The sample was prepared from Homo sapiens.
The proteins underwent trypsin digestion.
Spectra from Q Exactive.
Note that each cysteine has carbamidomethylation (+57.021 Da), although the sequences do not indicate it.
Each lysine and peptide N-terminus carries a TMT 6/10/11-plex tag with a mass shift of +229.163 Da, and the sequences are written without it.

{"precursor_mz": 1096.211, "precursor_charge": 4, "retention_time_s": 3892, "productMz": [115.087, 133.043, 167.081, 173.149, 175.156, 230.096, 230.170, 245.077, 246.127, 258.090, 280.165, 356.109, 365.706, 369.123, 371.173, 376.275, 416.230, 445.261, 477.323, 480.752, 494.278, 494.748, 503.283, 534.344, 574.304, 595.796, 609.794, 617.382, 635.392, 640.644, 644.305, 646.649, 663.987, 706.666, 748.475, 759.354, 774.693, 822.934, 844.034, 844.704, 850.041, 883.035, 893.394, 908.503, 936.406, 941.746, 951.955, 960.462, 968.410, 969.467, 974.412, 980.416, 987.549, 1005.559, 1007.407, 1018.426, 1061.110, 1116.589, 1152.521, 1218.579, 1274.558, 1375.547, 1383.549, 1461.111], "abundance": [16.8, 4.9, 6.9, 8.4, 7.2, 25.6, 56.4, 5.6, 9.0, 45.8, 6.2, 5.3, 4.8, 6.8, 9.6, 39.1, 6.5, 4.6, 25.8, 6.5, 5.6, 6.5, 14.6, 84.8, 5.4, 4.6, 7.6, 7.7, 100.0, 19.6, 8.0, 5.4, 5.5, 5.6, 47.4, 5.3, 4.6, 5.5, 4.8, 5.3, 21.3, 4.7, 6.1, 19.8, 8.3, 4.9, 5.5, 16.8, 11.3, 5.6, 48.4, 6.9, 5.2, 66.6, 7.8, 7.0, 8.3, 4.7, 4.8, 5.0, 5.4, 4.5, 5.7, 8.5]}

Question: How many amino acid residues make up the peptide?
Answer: 30 amino acid residues.

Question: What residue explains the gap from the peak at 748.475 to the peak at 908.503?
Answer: The interval measures 160.028 and matches cysteine (C) with carbamidomethylation, residue mass 160.031.

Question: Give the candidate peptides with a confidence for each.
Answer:
#1 SQEREETES[+79.9663]KCDS[+79.9663]EGEEDEEDMEPCLTGTK: 95%

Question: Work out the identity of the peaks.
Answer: 133.043 (immonium C(cam)) | 230.096 (int(PC-CO)) | 230.170 (cleaved tag) | 245.077 (int(ED)) | 258.090 (int(PC)) | 365.706 (b4++) | 371.173 (int(PCL)) | 376.275 (y1) | 445.261 (b2) | 477.323 (y2) | 494.278 (y7-H2O++) | 494.748 (b6++) | 503.283 (y7++) | 534.344 (y3) | 574.304 (b3) | 609.794 (b8++) | 617.382 (y4-H2O) | 635.392 (y4) | 644.305 (b9-H3PO4++) | 748.475 (y5) | 822.934 (b10-H3PO4++) | 908.503 (y6) | 960.462 (b12-H3PO4++) | 987.549 (y7-H2O) | 1005.559 (y7) | 1116.589 (y8-H2O) | 1218.579 (b8)

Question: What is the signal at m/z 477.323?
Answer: The m/z 477.323 peak is y2, meaning the last 2 residues (TK), charge 1+.

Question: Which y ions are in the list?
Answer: y1, y2, y3, y4, y5, y6 and y7.

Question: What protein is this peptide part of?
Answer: AT-rich interactive domain-containing protein 4A (ARID4A, P29374), residues 549 to 578.

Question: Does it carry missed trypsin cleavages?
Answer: 2 missed, following R4 and K10.